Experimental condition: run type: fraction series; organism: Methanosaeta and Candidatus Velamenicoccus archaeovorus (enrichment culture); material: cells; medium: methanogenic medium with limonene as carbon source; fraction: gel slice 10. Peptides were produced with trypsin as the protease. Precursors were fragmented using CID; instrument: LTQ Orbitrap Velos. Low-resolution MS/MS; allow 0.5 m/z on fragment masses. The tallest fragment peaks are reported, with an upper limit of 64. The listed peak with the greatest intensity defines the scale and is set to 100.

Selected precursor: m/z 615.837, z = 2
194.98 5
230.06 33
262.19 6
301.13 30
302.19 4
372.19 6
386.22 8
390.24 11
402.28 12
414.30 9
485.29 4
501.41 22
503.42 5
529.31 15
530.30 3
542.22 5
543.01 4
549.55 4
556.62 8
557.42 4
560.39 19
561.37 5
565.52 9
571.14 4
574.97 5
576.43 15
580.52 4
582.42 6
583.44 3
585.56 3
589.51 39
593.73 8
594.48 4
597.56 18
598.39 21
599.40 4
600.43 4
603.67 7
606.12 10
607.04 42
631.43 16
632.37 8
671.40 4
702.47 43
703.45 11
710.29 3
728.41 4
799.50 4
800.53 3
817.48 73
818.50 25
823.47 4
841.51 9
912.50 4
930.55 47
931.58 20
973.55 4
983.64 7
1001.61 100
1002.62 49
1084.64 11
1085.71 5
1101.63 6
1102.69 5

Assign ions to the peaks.
  262.19 y2 +DK
  390.24 y3 +K
  503.42 y4 +I
  560.39 y5 +G
  631.43 y6 +A
  702.47 y7 +A
  817.48 y8 +D
  930.55 y9 +I
  1001.61 y10 +A
  565.52 y11²⁺ +Q
  230.06 b2 +TQ
  301.13 b3 +A
  414.30 b4 +I
  529.31 b5 +D
  671.40 b7 +AA
  728.41 b8 +G
  841.51 b9 +I
  1084.64 b11 +KD
  372.19 y3-H2O
  799.50 y8-H2O
  912.50 y9-H2O
  983.64 y10-H2O
  582.42 b6-H2O
  710.29 b8-H2O
  823.47 b9-H2O
  386.22 a4
  501.41 y10²⁺ or a5
  607.04 precursor-H2O²⁺
  530.30 b5 M+1
  561.37 y5 M+1
  632.37 y6 M+1
  703.45 y7 M+1
  818.50 y8 M+1
  931.58 y9 M+1
  1002.62 y10 M+1
  1085.71 b11 M+1

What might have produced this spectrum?
TQAIDAAGIKDK
Confidence: very high
Other candidates: none found